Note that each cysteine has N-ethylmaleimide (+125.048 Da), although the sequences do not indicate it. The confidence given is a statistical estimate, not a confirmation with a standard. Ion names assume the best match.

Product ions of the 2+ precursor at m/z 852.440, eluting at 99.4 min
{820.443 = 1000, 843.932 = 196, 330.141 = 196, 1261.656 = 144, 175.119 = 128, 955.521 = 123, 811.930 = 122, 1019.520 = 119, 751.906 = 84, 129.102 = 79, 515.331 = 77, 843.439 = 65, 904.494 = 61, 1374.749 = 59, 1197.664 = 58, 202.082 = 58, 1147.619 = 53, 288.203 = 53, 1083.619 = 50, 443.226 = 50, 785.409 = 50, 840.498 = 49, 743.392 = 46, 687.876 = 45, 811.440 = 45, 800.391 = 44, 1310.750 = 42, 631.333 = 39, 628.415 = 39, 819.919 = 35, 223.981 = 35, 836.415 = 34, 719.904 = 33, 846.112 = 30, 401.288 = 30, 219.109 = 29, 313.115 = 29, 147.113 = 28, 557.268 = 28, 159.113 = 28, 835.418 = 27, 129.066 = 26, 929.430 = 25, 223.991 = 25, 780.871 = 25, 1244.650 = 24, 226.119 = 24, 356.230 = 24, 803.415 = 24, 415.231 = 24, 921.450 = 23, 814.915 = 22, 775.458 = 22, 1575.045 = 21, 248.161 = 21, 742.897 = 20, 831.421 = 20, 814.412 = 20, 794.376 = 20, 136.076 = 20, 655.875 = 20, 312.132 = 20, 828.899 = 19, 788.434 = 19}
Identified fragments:
  175.12 y1 +R
  288.20 y2 +I
  401.29 y3 +I
  515.33 y4 +N
  628.42 y5 +L
  775.46 y6 +M[+15.9949]
  904.49 y7 +E
  1019.52 y8 +D
  1147.62 y9 +K
  1261.66 y10 +N
  631.33 y10^2
  1374.75 y11 +L
  687.88 y11^2
  751.91 y12^2 +Q
  202.08 b2 +SN
  330.14 b3 +Q
  443.23 b4 +L
  557.27 b5 +N
  800.39 b7 +KD
  929.43 b8 +E
  840.50 y7-64
  955.52 y8-64
  1083.62 y9-64
  1197.66 y10-64
  1310.75 y11-64
  655.88 y11-64^2
  719.90 y12-64^2
  742.90 y12-18^2
  743.39 y12-17^2
  312.13 b3-18
  313.12 b3-17
  415.23 a4
  820.44 precursor-64^2
  843.44 precursor-18^2
  843.93 precursor-17^2
  356.23 int LNK
Top candidate: SNQLNKDEM[+15.9949]LNIIR
Chance of being right: 0.99
Elemental formula: C70H122N22O25S | Theoretical neutral mass: 1702.8672 Da | Matched intensity: 78% | Bonds covered: 12 of 13 | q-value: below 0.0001 | Protein match: Chromatin-remodeling complex ATPase chain Iswi (Iswi, Q24368) | Position in protein: 590-603 | Organism: Drosophila melanogaster | Neutral mass: 1702.865 Da | Order not shown by the fragments: S1-N2

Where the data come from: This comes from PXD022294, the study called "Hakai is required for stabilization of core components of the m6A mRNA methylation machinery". Derived from Drosophila melanogaster. Experimental condition: strain: S2R+; material: cells; genotype: control knockdown (lacZ dsRNA). Protein digestion was performed with trypsin. The measurements used Q Exactive Plus as the mass spectrometer and HCD for fragmentation.